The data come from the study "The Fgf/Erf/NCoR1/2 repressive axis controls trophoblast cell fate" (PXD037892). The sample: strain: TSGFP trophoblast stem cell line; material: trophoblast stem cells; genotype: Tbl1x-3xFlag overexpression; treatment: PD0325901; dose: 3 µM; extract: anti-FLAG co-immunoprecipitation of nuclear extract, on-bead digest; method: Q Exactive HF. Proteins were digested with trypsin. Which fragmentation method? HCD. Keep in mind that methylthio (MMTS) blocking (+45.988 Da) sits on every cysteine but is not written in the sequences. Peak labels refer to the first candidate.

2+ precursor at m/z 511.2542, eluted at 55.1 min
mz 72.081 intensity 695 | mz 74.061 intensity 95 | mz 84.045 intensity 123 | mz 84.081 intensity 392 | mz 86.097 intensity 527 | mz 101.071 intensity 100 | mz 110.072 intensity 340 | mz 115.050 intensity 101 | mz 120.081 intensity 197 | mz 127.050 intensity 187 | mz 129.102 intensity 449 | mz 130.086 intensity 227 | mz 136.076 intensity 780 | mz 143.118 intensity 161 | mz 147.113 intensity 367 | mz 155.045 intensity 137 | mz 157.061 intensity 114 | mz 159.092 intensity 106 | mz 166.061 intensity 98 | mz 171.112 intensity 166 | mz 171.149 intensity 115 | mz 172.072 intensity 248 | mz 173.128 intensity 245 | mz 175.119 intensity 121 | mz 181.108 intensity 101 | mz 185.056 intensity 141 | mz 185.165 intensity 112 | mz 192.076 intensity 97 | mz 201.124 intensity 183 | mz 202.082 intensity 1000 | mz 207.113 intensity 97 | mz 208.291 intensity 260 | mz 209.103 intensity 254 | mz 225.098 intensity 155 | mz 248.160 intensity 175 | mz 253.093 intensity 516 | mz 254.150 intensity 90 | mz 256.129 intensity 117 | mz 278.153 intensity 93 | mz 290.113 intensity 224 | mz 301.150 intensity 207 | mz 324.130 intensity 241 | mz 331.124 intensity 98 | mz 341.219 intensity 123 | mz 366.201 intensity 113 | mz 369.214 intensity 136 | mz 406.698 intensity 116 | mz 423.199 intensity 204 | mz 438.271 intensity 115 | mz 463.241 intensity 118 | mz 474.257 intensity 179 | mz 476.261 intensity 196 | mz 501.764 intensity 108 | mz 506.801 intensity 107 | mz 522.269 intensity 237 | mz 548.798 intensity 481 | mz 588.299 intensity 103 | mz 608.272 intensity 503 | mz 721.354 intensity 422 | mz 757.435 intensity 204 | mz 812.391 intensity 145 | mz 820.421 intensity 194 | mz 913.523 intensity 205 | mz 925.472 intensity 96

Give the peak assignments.
147.113 y1 +K; 278.153 y2 +M; 608.272 y5 +SNE; 721.354 y6 +L; 820.421 y7 +V; 202.082 b2 +SN; 301.150 b3 +V; 129.102 y1-H2O; 130.086 y1-NH3; 185.056 b2-NH3; 331.124 SNE internal; 72.081 imm(V); 84.045 imm(E-H2O); 84.081 imm(K-NH3); 86.097 imm(L/I)

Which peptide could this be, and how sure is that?
SNVLSNEMK
Certainty: high
Apparently also in the isolation window: DHAVVVGVYRPPPK (3+, m/z 511.96): 253.093 b2; 324.130 b3; 341.219 y3; 423.199 b4; 438.271 y4; 522.269 b5; 757.435 y6; 913.523 y8